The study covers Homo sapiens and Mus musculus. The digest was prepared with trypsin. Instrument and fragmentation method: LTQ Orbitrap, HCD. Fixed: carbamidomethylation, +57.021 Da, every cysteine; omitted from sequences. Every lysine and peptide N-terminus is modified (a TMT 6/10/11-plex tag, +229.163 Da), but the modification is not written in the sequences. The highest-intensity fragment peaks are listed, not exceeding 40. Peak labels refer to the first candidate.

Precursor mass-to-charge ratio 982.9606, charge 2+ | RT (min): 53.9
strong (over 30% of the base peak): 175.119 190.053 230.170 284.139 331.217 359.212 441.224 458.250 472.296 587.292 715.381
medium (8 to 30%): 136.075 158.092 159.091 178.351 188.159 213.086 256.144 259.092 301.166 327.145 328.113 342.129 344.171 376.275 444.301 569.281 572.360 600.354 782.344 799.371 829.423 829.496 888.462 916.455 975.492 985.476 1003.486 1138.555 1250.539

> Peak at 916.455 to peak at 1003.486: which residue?
The two peaks differ by 87.031; this matches serine (S), residue mass 87.032.

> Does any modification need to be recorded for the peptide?
No modification to report.

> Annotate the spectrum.
y3+ at 458.250, tag ion at 230.170, b1+ at 359.212, y4+ at 587.292, y1+ at 175.119, a1+ at 331.217, b4+ at 715.381, y3-NH3+ at 441.224, b2+ at 472.296, internal PW at 284.139, y2-NH3+ at 344.171, y4-H2O+ at 569.281, y10+ at 1250.539, b3+ at 600.354, internal PW-CO at 256.144, b7+ at 1003.486, b5+ at 829.423, imm(W) at 159.091, internal PD at 213.086, y6+ at 799.371, a2+ at 444.301, b7-H2O+ at 985.476, internal PDE at 342.129, b6+ at 916.455, a6+ at 888.462, a7+ at 975.492, y6-NH3+ at 782.344, imm(Y) at 136.075, y1-NH3+ at 158.092, a3+ at 572.360

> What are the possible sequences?
ELQDNSSYPDEPWR - 99%

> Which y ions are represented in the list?
y1, y3, y4, y6 and y10.

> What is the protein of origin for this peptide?
RalBP1-associated Eps domain-containing protein 2 (REPS2, Q8NFH8, Homo sapiens), residues 264 to 277.

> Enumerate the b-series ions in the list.
b1, b2, b3, b4, b5, b6 and b7.